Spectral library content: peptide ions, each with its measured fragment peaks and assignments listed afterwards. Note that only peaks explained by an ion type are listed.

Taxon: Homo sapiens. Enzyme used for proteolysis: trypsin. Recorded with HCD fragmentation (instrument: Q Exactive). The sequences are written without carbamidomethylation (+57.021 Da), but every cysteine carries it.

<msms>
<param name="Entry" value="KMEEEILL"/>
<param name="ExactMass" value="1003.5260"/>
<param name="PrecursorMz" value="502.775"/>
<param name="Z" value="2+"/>
<mzs>102.056 132.102 227.176 245.187 260.145 647.271 732.360 742.343 760.355 873.440</mzs>
<intensities>17 100 21 42 20 50 21 14 86 16</intensities>
<assignment>"imm E" "y1" "y2-18" "y2" "b2" "b5" "a6" "b6-18" "b6" "b7"</assignment>
</msms>
Estimated confidence: very strong, 98%